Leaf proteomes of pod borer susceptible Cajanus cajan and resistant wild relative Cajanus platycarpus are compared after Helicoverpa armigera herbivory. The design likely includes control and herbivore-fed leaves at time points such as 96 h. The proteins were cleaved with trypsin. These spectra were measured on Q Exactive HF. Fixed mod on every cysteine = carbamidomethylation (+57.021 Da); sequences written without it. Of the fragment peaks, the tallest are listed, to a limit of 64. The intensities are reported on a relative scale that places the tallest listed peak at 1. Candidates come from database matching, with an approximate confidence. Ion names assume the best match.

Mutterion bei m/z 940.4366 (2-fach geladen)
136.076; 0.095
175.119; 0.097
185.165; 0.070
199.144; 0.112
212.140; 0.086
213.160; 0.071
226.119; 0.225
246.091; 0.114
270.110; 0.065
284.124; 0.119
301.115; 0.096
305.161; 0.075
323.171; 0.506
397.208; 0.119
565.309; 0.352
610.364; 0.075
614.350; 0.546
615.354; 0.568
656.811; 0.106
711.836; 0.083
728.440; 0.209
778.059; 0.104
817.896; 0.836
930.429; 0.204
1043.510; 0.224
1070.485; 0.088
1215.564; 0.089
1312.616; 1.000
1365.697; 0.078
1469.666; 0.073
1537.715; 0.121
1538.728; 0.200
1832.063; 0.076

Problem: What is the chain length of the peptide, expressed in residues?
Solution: Residue count: 16.

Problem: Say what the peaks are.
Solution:
136.076: immonium Y
175.119: y1
226.119: internal-PQ
246.091: b2
270.110: internal-PGD
323.171: internal-PPQ
565.309: y4
656.811: y11^2
711.836: y12-H2O^2
817.896: y14^2
930.429: y7
1043.510: y8
1215.564: y10
1312.616: y11
1537.715: y13
1538.728: y13 iso1

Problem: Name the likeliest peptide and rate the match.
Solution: MNPPQPGDISYDQYVR (prob. 99%)

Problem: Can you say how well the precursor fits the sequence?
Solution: The expected m/z is 940.4358, making the error +0.9 ppm.

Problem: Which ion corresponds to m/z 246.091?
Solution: Identity of m/z 246.091: b2 - the first 2 residues (MN), charge 1+.

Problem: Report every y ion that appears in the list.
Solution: y1, y4, y7, y8, y10, y11, y13 and y14.